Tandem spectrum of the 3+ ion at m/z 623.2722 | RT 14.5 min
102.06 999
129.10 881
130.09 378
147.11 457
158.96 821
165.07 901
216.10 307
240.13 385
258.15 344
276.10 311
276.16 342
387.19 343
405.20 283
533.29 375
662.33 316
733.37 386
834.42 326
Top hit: M(ox)QNNTGENETAEKEEK, 99%
PTMs: oxidation on M1
Formula: C72H118N22O34S
Calculated mass: 1866.7902 Da
Mass error: +2.5 ppm
Intensity explained: 74%
Bond coverage: 8 of 15
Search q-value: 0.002
From protein: Caldesmon 1 (CALD1, A0A3Q2I686)
Peak labels:
102.06 999 imm(E)
129.10 881 y1-H2O+
130.09 378 y1-NH3+
147.11 457 y1+
158.96 821 ?
165.07 901 ?
216.10 307 int NT
240.13 385 ?
258.15 344 y2-H2O+
276.10 311 b2+
276.16 342 y2+
387.19 343 y3-H2O+
405.20 283 y3+
533.29 375 y4+
662.33 316 y5+
733.37 386 y6+
834.42 326 y7+

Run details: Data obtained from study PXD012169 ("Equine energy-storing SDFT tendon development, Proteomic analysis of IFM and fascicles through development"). Taxon: Equus caballus. Recorded for this sample: material: superficial digital flexor tendon interfascicular matrix; time: 0 days (not weight-bearing). Proteolytic enzyme: trypsin. The instrument was Q Exactive.